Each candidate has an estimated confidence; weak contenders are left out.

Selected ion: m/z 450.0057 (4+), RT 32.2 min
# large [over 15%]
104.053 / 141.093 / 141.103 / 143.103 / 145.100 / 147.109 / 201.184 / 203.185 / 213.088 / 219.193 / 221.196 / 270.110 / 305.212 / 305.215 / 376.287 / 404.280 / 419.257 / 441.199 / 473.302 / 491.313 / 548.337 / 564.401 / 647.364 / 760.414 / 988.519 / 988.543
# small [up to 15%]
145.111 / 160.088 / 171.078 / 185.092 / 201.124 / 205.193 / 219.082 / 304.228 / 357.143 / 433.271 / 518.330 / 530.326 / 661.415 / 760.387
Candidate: (+304.21)-VSGPDLDMNLK(+304.21) [firm]
Modified residues: an iTRAQ 8-plex tag on the N-terminus and an iTRAQ 8-plex tag on K11
Calculated monoisotopic mass: 1795.9963 Da
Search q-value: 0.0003
Source protein: AHNAK nucleoprotein (Ahnak, E9Q616)
Location: 5077-5087
Organism: Mus musculus
Precursor neutral mass: 1795.994 Da
Explained peaks: M immonium = 104.053, internal GPD = 270.110, whole tag = 305.212, internal SGPD = 357.143, a1 = 376.287, b1 = 404.280, internal PDLD = 441.199, b2-H2O = 473.302, b2 = 491.313, b3-H2O = 530.326, b3 = 548.337, y2 = 564.401, y3-NH3 = 661.415, b5 = 760.414, b7 = 988.519

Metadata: organism=Mus musculus. Experimental condition: material: cultured fibroblast cells; time: 24 h treatment; medium: DMEM with 10% fetal bovine serum; mixed in run: normal NIH-3T3 and Ras-transformed NIH-3T3 cells treated with vehicle (DMSO), geldanamycin, PU-H71 or pochoxime A. The digestion used trypsin. Mass spectrometer used: TripleTOF 5600.